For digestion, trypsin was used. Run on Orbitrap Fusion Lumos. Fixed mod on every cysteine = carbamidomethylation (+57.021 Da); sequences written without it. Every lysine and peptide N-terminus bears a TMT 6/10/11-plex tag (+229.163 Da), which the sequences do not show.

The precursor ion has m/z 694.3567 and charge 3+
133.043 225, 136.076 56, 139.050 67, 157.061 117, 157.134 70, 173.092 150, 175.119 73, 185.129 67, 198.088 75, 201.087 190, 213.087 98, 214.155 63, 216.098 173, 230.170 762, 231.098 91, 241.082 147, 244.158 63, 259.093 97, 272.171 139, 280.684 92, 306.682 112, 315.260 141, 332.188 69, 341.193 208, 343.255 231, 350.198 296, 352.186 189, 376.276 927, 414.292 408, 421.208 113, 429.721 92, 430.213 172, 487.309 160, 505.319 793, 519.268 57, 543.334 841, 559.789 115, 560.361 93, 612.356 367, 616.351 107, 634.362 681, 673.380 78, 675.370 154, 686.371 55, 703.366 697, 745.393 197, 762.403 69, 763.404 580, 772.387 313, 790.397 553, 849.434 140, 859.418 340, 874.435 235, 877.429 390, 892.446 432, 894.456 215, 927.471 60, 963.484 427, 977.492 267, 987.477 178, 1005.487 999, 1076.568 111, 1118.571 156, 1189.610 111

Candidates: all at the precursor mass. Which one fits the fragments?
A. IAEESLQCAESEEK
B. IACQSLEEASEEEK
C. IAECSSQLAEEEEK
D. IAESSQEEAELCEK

C: IAECSSQLAEEEEK. b and y ions with a match: 6 for A, 6 for B, 16 for C and 5 for D.

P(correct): 99%
Fragment assignments: y1 at 376.276 | y2 at 505.319 | y3 at 634.362 | y4 at 763.404 | y5 at 892.446 | y6 at 963.484 | y7 at 1076.568 | b1 at 343.255 | b2 at 414.292 | b3 at 543.334 | b4 at 703.366 | b5 at 790.397 | b6 at 877.429 | b7 at 1005.487 | b8 at 1118.571 | b9 at 1189.610 | y2-H2O at 487.309 | y2-H2O(2+) at 244.158 | y3-H2O at 616.351 | y4-H2O at 745.393 | y5-H2O at 874.435 | b5-H2O at 772.387 | b6-H2O at 859.418 | b7-H2O at 987.477 | a1 at 315.260 | a4 at 675.370 | a5 at 762.403 | a6 at 849.434 | a7 at 977.492 | int LA-CO at 157.134 | int AE-CO at 173.092 | int LA at 185.129 | int SQ-H2O at 198.088 | int AE at 201.087 | int SQ at 216.098 | int EE-CO at 231.098 | int EE-H2O at 241.082 | int EE at 259.093 | imm C(cam) at 133.043 | intact tag at 230.170